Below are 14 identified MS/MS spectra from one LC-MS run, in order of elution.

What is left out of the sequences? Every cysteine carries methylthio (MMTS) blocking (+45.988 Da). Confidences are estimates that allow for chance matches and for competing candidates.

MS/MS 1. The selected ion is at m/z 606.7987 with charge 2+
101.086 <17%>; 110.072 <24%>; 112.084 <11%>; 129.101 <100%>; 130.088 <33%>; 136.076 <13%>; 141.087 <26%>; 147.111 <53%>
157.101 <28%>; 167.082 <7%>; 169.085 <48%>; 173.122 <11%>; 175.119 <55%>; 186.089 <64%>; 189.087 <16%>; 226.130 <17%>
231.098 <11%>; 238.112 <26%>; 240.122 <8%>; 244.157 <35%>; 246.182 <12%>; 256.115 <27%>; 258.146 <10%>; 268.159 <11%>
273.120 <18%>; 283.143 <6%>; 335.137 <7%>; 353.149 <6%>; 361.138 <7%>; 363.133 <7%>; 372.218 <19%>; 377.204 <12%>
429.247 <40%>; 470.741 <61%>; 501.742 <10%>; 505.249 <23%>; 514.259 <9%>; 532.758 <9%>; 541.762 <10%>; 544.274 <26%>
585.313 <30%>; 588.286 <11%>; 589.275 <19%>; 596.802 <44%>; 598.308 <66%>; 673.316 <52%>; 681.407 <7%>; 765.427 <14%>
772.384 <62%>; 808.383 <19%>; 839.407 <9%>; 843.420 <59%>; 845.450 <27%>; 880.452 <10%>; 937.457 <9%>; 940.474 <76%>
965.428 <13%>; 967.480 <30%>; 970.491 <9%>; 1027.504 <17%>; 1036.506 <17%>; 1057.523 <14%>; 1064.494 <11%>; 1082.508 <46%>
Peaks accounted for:
147.111: y1 +K
429.247: y5
544.274: y6 +D
673.316: y7 +E
772.384: y8 +V
843.420: y9 +A
940.474: y10 +P
470.741: y10^2+
1027.504: y11 +S
514.259: y11^2+
186.089: b2 +AN
273.120: b3 +S
129.101: y1-H2O
130.088: y1-NH3
258.146: y3-NH3
505.249: y11-H2O^2+
353.149: b4-NH3
283.143: int GPGA
Peptide: ANSPAVEDGPGAK
Match probability: 99%
Modified residues: none
Calculated mass: 1211.5782 Da
Error: +3.8 ppm

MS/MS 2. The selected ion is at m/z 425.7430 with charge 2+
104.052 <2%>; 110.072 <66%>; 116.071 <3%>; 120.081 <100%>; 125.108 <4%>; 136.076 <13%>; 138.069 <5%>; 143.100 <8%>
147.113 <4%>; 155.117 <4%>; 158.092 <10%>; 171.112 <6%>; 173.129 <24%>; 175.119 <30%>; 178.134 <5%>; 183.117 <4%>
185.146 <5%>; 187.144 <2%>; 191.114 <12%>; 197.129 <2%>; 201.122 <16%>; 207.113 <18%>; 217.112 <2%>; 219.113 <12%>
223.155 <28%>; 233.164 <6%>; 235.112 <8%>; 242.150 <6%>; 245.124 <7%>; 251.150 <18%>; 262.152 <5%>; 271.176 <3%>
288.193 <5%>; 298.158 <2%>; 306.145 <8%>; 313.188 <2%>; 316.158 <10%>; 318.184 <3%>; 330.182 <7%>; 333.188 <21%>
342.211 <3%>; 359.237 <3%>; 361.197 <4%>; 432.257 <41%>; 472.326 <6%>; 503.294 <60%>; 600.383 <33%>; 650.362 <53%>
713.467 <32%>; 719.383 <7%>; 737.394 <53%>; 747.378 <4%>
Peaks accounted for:
175.119: y1 +R
262.152: y2 +S
333.188: y3 +A
432.257: y4 +V
503.294: y5 +A
650.362: y6 +F
737.394: y7 +S
201.122: b2 +LS
158.092: y1-NH3
245.124: y2-NH3
316.158: y3-NH3
719.383: y7-H2O
330.182: b3-H2O
173.129: a2
171.112: int AV
219.113: int FA
242.150: int AVA
306.145: int SFA
318.184: int FAV
120.081: immonium F
Peptide: LSFAVASR
Match probability: 99%
Modified residues: none
Calculated mass: 849.4709 Da
Error: +0.7 ppm

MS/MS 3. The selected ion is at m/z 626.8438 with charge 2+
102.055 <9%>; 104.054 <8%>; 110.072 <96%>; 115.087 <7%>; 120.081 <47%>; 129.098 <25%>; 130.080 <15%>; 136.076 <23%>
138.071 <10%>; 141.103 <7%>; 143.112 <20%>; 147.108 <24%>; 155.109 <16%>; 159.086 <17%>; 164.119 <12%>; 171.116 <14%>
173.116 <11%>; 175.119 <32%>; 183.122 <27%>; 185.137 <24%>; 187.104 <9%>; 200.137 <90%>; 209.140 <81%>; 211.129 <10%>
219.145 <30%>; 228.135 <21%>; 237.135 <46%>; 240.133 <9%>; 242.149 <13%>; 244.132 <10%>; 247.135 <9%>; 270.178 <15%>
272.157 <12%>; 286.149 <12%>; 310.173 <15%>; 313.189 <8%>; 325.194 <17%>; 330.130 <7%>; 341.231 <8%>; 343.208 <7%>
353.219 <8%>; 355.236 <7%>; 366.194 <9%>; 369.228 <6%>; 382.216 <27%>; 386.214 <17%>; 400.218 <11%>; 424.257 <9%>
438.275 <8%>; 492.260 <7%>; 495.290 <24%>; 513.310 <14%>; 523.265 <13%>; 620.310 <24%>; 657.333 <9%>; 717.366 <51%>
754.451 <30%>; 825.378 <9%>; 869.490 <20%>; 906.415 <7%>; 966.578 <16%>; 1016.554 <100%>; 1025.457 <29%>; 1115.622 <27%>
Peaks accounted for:
175.119: y1 +R
513.310: y4 +LQP
754.451: y6 +LQ
869.490: y7 +D
1016.554: y8 +F
1115.622: y9 +V
237.135: b2 +HV
366.194: b3-H2O
209.140: a2
355.236: int LQL
110.072: immonium H
120.081: immonium F
Peptide: HVFDLQLQPR
Match probability: 99%
Modified residues: none
Calculated mass: 1251.6724 Da
Error: +0.5 ppm

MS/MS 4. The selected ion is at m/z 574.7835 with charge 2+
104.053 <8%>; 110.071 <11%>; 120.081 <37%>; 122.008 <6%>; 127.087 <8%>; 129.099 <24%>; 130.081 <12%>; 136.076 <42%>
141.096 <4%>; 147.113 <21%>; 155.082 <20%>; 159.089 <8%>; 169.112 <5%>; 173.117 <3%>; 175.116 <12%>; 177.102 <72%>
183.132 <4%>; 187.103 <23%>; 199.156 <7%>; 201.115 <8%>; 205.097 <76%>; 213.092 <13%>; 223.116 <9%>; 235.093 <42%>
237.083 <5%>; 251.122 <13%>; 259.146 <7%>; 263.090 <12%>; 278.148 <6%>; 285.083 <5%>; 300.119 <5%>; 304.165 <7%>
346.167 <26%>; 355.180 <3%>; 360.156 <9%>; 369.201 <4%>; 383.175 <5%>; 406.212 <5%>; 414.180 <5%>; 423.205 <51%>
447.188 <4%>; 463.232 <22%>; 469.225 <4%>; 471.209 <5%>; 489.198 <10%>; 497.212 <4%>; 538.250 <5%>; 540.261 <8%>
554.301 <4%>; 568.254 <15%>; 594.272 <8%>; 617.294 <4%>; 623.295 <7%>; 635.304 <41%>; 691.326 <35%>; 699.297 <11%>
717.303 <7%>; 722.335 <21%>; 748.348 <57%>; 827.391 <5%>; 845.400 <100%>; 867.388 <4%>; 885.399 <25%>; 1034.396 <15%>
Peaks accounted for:
147.113: y1 +K
406.212: y4 +GAM
463.232: y5 +G
594.272: y6 +M
691.326: y7 +P
346.167: y7^2+
748.348: y8 +G
845.400: y9 +P
423.205: y9^2+
205.097: b2 +GF
304.165: b3 +V
177.102: a2
127.087: int PG-CO
155.082: int PG
383.175: int PGPM
414.180: int PMGGA
104.053: immonium M
120.081: immonium F
Peptide: GFVPGPMGGAMK
Match probability: 99%
Modified residues: none
Calculated mass: 1147.5518 Da
Error: +0.5 ppm

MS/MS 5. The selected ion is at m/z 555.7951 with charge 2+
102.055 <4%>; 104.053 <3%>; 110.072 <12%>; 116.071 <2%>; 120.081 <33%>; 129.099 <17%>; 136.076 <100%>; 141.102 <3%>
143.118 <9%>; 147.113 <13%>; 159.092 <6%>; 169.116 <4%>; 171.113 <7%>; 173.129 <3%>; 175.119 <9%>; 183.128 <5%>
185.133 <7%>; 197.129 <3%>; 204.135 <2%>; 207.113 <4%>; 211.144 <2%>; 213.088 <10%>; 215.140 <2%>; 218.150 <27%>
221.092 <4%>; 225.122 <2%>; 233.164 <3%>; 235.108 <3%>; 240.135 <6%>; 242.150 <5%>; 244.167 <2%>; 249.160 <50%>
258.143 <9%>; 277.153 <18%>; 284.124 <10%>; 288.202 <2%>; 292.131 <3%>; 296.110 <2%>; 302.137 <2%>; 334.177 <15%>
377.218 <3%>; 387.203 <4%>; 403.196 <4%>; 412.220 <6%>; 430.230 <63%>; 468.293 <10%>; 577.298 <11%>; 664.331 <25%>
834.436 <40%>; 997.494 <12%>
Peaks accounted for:
147.113: y1 +K
218.150: y2 +A
430.230: y4 +PD
577.298: y5 +F
664.331: y6 +S
834.436: y8 +GI
997.494: y9 +Y
277.153: b2 +IY
334.177: b3 +G
412.220: y4-H2O
249.160: a2
143.118: int GI-CO
171.113: int GI
207.113: int SF-CO
213.088: int PD
221.092: int YG
235.108: int SF
240.135: int GIS-H2O
258.143: int GIS
284.124: int PDA
120.081: immonium F
136.076: immonium Y
Peptide: IYGISFPDAK
Match probability: 99%
Modified residues: none
Calculated mass: 1109.5757 Da
Error: -0.1 ppm

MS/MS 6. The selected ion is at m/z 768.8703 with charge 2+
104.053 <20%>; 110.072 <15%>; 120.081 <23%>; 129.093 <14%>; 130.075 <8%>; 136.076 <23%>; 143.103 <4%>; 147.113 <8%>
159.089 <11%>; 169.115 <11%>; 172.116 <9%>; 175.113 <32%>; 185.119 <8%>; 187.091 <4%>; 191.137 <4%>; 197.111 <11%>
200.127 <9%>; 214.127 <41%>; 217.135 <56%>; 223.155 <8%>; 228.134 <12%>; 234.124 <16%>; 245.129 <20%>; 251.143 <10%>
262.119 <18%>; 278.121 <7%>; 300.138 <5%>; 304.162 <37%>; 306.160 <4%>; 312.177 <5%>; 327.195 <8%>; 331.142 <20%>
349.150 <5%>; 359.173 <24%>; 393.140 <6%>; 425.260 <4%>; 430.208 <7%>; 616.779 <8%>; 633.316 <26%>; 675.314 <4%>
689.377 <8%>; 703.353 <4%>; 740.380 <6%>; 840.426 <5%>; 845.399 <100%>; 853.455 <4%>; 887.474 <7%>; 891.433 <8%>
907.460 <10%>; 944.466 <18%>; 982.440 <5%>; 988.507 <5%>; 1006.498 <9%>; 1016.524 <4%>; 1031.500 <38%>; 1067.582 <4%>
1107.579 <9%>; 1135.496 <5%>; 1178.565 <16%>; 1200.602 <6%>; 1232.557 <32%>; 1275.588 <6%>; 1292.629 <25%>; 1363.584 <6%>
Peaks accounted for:
304.162: y2 +ER
633.316: y5 +TID
845.399: y7 +PD
944.466: y8 +V
1031.500: y9 +S
1178.565: y10 +F
1292.629: y11 +N
703.353: y12^2+ +I
245.129: b2 +MI
359.173: b3 +N
1275.588: y11-NH3
675.314: b6-NH3
217.135: a2
228.134: int IN
234.124: int NF-CO
262.119: int NF
331.142: int NFS-H2O
349.150: int NFS
104.053: immonium M
120.081: immonium F
Peptide: MINFSVPDTIDER
Match probability: 99%
Modified residues: none
Calculated mass: 1535.7290 Da
Error: -1.9 ppm

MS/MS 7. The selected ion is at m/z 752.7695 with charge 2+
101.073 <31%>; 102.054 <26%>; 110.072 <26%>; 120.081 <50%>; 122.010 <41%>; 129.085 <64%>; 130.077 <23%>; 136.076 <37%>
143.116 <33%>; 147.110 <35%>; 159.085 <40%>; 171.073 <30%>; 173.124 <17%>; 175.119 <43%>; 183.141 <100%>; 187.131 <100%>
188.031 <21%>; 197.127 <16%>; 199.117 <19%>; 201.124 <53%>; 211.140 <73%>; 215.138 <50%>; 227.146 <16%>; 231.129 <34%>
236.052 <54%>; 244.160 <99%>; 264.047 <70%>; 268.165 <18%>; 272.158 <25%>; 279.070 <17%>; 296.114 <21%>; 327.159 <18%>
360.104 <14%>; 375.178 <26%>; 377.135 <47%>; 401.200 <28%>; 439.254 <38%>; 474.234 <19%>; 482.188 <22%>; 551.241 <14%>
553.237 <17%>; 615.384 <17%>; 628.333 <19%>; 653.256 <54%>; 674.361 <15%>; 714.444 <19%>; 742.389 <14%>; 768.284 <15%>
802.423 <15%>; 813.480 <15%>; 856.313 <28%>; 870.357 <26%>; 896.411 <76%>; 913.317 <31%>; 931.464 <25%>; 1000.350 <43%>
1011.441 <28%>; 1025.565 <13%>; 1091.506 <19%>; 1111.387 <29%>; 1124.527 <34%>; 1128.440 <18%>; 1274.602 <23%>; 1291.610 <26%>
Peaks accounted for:
147.110: y1 +K
296.114: y2 +C
482.188: y3 +W
553.237: y4 +A
856.313: y7 +PGC
913.317: y8 +G
1000.350: y9 +S
264.047: b2 +NC
377.135: b3 +I
1111.387: y10-NH3
360.104: b3-NH3
236.052: a2
101.073: immonium Q
Peptide: NCIQSGPGCAWCK
Match probability: 99%
Modified residues: only the fixed ones
Calculated mass: 1503.5260 Da
Error: -1.0 ppm
Likely interfering peptide: EVDDLEQWIAER (2+, m/z 751.86): y1 175.119, y5 674.361, y6 802.423, y7 931.464, y10 1274.602

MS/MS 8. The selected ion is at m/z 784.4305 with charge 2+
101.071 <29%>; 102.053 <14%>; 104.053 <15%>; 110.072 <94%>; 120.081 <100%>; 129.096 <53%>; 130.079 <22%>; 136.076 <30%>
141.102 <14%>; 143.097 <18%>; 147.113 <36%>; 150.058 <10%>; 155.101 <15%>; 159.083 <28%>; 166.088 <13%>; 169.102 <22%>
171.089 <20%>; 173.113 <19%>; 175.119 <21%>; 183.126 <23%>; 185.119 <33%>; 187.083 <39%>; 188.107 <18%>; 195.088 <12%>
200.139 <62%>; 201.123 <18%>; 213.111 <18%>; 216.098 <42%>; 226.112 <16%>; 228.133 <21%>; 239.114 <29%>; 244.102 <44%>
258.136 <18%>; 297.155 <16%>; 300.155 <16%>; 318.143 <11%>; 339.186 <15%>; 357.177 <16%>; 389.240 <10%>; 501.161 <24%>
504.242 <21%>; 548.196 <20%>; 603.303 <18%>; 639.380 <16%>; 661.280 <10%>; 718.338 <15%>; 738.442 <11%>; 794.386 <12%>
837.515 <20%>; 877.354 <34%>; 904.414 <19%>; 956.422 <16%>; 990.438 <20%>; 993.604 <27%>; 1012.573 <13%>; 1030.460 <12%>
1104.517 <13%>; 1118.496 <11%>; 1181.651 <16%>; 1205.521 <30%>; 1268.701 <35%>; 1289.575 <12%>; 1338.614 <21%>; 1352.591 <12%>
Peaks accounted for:
147.113: y1 +K
389.240: y3 +IE
639.380: y5 +HI
738.442: y6 +V
837.515: y7 +V
993.604: y9 +GV
1181.651: y11 +GM
1268.701: y12 +S
300.155: b3 +DAI
102.053: immonium E
104.053: immonium M
110.072: immonium H
Peptide: DAISGMGVVVHIIEK
Match probability: 99%
Modified residues: none
Calculated mass: 1566.8440 Da
Error: +1.6 ppm
Likely interfering peptide: NTFSQLSELHCDK (2+, m/z 784.35): b2 216.098, y4 548.196, y5 661.280, y7 877.354, y8 990.438, y9 1118.496, y10 1205.521, y11 1352.591

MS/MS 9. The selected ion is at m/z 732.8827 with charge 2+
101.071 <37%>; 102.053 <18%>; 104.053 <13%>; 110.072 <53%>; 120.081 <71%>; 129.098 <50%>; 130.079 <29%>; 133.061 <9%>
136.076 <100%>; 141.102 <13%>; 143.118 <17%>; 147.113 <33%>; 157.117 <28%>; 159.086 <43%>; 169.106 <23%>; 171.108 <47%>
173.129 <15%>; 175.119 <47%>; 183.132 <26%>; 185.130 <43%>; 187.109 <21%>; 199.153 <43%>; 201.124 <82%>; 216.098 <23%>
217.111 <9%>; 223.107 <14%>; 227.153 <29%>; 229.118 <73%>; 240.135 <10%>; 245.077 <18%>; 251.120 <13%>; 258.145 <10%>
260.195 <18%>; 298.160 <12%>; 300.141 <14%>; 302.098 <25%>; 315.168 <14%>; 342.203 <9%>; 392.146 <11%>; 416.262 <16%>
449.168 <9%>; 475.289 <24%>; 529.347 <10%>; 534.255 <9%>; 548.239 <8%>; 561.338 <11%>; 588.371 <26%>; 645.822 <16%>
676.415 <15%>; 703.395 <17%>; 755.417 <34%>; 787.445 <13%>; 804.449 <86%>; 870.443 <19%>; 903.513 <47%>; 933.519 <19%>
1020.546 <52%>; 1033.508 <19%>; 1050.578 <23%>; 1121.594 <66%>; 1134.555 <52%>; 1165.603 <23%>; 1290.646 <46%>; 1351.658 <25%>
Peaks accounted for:
147.113: y1 +K
260.195: y2 +L
475.289: y4 +SQ
588.371: y5 +L
703.395: y6 +D
804.449: y7 +T
903.513: y8 +V
1050.578: y9 +F
1165.603: y10 +D
1351.658: y12 +GE
143.118: a2
302.098: int GED
392.146: int EDF
449.168: int GEDF
101.071: immonium Q
120.081: immonium F
Peptide: IGEDFVTDLSQLK
Match probability: 99%
Modified residues: none
Calculated mass: 1463.7508 Da
Error: +0.0 ppm

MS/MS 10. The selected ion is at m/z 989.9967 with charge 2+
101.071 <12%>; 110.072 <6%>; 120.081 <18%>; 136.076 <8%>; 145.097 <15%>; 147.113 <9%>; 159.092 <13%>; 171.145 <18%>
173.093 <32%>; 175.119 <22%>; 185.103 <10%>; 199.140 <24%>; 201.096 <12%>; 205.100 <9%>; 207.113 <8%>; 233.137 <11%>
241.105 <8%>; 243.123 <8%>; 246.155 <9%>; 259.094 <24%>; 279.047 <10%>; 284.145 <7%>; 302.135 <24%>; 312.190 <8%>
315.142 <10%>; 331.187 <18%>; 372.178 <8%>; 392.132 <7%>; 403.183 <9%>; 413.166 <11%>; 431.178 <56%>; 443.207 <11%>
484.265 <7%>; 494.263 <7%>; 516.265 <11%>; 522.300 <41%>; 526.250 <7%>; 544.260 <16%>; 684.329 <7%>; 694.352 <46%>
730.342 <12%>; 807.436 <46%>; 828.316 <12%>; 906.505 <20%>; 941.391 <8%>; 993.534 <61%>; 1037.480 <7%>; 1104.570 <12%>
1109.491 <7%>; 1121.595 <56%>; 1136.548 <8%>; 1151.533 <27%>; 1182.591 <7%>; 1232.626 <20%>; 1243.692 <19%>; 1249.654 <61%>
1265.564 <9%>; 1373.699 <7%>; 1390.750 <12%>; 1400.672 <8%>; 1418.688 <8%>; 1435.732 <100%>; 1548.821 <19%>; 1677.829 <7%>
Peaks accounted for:
175.119: y1 +R
246.155: y2 +A
522.300: y4 +YL
694.352: y6 +GD
807.436: y7 +I
906.505: y8 +V
993.534: y9 +S
1121.595: y10 +Q
1249.654: y11 +Q
1435.732: y12 +W
1548.821: y13 +I
173.093: b2 +TA
302.135: b3 +E
431.178: b4 +E
544.260: b5 +I
730.342: b6 +W
1104.570: y10-NH3
1232.626: y11-NH3
413.166: b4-H2O
526.250: b5-H2O
145.097: a2
403.183: a4
516.265: a5
259.094: int EE
372.178: int EEI
443.207: int WQQ
101.071: immonium Q
136.076: immonium Y
159.092: immonium W
Peptide: TAEEIWQQSVIGDYLAR
Match probability: 99%
Modified residues: none
Calculated mass: 1977.9796 Da
Error: -0.4 ppm

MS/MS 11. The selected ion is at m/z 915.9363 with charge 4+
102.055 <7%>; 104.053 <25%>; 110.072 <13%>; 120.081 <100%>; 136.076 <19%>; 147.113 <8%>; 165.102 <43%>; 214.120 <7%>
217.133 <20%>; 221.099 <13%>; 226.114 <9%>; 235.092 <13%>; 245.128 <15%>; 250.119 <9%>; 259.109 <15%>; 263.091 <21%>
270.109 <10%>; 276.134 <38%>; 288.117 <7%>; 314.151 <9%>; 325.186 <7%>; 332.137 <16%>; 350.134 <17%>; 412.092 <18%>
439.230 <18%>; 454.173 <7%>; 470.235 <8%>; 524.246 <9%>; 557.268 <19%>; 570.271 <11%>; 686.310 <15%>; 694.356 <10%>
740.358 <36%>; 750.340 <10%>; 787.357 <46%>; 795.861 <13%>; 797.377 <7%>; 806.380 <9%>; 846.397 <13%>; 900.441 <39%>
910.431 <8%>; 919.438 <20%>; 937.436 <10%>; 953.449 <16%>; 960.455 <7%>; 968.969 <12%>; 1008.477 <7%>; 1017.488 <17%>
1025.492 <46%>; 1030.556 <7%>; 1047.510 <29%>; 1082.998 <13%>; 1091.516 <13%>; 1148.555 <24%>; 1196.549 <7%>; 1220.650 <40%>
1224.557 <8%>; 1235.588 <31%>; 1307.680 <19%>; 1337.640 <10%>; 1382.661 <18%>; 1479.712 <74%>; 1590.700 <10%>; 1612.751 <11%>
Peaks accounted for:
147.113: y1 +K
470.235: y4 +GHE
557.268: y5 +S
686.310: y6 +E
787.357: y7 +T
900.441: y8 +L
1047.510: y9 +F
1148.555: y10 +T
1235.588: y11 +S
1382.661: y12 +F
1479.712: y13 +P
740.358: y13^2+
276.134: b2 +FQ
750.340: b14^2+
1612.751: b15 +I
919.438: b18^2+ +PGA
968.969: b19^2+ +V
1091.516: b21^2+ +NM
259.109: b2-NH3
846.397: b16-H2O^2+
910.431: b18-H2O^2+
960.455: b19-NH3^2+
1017.488: b20-NH3^2+
1082.998: b21-NH3^2+
214.120: int VN
217.133: int PF-CO
245.128: int PF
270.109: int GTE-H2O
288.117: int GTE
325.186: int PGAV
439.230: int PGAVN
570.271: int PGAVNM
102.055: immonium E
104.053: immonium M
110.072: immonium H
120.081: immonium F
Peptide: FQGTELDQGLESGHIPGAVNMPFSTFLTESGHEK
Match probability: 90%
Modified residues: none
Calculated mass: 3659.7202 Da
Error: -1.1 ppm

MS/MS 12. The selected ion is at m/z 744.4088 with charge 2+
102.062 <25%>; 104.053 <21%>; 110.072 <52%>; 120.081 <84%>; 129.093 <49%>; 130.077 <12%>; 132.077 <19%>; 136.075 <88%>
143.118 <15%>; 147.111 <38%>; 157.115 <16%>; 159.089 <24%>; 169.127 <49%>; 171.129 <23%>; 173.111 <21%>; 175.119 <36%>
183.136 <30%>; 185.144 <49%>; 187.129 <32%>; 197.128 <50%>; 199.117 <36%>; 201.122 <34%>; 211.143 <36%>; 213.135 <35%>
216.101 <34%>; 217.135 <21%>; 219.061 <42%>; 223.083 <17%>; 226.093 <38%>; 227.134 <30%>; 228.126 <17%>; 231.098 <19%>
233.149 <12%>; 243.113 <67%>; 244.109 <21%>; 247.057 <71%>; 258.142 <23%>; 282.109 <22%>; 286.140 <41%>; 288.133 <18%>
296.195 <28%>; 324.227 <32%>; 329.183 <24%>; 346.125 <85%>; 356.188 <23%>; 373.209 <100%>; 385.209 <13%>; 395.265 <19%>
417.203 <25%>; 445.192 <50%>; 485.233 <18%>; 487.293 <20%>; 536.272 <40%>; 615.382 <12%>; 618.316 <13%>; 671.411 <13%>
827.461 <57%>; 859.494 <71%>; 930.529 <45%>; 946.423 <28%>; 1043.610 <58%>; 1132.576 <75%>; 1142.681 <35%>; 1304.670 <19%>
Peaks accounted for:
147.111: y1 +K
373.209: y3 +PE
536.272: y4 +Y
859.494: y7 +PLL
930.529: y8 +A
1043.610: y9 +L
1142.681: y10 +V
247.057: b2 +CP
346.125: b3 +V
445.192: b4 +V
258.142: y2-H2O
219.061: a2
296.195: int PVV
324.227: int PLL
395.265: int LAPL
487.293: int PLLY
136.075: immonium Y
Peptide: CPVVLAPLLYPEK
Match probability: 90%
Modified residues: only the fixed ones
Calculated mass: 1486.7928 Da
Error: +6.9 ppm

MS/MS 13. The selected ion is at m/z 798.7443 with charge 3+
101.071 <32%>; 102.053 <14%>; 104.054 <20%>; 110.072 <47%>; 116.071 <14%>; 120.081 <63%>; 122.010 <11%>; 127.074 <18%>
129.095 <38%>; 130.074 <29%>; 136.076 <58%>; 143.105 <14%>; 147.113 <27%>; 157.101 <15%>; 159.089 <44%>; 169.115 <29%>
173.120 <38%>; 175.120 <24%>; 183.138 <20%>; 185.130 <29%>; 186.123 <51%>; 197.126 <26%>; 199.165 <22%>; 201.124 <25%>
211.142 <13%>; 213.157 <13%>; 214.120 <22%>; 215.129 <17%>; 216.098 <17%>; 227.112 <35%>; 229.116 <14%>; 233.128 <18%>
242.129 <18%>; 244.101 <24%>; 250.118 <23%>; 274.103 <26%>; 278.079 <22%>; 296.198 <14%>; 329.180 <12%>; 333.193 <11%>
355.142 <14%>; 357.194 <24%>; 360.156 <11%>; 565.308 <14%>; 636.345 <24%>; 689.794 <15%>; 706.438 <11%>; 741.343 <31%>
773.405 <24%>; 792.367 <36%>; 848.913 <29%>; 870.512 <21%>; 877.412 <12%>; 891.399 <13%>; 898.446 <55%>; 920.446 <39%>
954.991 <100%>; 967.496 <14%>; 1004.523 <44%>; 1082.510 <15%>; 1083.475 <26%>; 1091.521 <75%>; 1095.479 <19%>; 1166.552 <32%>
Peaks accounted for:
175.120: y1 +R
1083.475: y10
792.367: y14^2+
848.913: y15^2+ +L
898.446: y16^2+ +V
954.991: y17^2+ +I
1004.523: y18^2+ +V
274.103: b3 +TGD
104.054: immonium M
136.076: immonium Y
159.089: immonium W
Peptide: TGDLVIVLTGWRPGSGYTNTMR
Match probability: 90%
Modified residues: none
Calculated mass: 2393.2162 Da
Error: -2.1 ppm

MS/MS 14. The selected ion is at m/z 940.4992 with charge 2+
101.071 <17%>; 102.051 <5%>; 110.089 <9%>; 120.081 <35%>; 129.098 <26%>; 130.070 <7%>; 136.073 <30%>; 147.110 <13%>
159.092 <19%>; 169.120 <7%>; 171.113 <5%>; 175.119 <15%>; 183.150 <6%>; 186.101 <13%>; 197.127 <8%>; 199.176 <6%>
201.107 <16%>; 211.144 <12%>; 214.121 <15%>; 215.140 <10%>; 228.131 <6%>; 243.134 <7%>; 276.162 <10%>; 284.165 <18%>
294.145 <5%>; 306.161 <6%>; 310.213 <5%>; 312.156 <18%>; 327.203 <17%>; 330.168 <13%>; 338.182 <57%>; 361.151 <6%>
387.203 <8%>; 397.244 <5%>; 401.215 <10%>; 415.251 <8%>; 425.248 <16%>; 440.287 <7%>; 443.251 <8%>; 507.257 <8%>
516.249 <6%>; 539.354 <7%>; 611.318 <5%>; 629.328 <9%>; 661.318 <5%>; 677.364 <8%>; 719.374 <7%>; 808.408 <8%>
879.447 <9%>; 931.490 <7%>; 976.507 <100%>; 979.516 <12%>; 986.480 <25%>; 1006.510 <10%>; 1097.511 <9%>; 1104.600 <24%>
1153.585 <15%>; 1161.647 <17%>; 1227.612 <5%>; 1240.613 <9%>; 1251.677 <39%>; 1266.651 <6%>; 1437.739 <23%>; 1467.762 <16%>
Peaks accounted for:
175.119: y1 +R
338.182: y2 +Y
808.408: y6
879.447: y7 +A
976.507: y8 +P
1104.600: y9 +K
1251.677: y10 +F
1437.739: y11 +W
719.374: y11^2+
243.134: b2 +EI
330.168: b3 +S
443.251: b4 +L
629.328: b5 +W
312.156: b3-H2O
611.318: b5-H2O
215.140: a2
931.490: prec-H2O^2+
387.203: int SLW
120.081: immonium F
136.073: immonium Y
159.092: immonium W
Peptide: EISLWFKPAELIDYR
Match probability: 99%
Modified residues: none
Calculated mass: 1878.9880 Da
Error: -2.2 ppm

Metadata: Sample species: Gallus gallus. Conditions of this sample: strain: specific-pathogen-free White Leghorn; material: spleen; time: 4 days post-infection. Proteins were cut into peptides with trypsin. Run on Q Exactive.